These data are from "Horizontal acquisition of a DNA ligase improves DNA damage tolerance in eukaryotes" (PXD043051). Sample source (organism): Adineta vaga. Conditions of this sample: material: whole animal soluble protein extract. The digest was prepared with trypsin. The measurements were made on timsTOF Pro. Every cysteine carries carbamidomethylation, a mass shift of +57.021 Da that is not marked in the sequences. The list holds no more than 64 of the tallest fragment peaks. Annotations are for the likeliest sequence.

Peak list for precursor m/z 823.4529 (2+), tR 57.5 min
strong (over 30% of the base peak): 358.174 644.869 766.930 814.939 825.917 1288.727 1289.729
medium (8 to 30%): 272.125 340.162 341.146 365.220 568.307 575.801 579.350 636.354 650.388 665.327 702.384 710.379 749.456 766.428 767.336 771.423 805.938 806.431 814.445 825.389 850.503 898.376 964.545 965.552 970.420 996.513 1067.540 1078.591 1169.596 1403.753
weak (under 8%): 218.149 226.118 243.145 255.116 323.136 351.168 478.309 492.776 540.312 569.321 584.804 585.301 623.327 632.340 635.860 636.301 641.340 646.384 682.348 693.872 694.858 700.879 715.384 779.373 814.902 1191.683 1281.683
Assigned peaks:
y2: 218.149
y3: 365.220
y4: 478.309
y5: 579.350
y6: 650.388
y7: 749.456
y8: 850.503
y9: 964.545
y10: 1078.591
y11: 1191.683
y12: 1288.727
y12++: 644.869
y13: 1403.753
y13++: 702.384
y14++: 766.428
b2: 243.145
b3: 358.174
b5: 568.307
b6: 682.348
b9: 996.513
b10: 1067.540
b11++: 584.804
b12: 1281.683
b12++: 641.340
y12-H2O++: 635.860
y12-NH3++: 636.354
y13-NH3++: 693.872
b2-NH3: 226.118
b3-H2O: 340.162
b3-NH3: 341.146
b6-NH3: 665.327
b7-NH3: 779.373
b11-H2O++: 575.801
b12-H2O++: 632.340
a5: 540.312
precursor-H2O++: 814.445
precursor-NH3++: 814.939
b11++ 13C: 585.301
y14++ 13C: 766.930
y9 13C: 965.552
y12 13C: 1289.729
Putative peptide: NKDPINNTVATLFAK
ID confidence: secure
Theoretical neutral mass: 1644.8835 Da | Share of listed intensity explained: 76% | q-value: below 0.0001 | Precursor neutral mass: 1644.891 Da | Order not fixed by the main ion series: A14-K15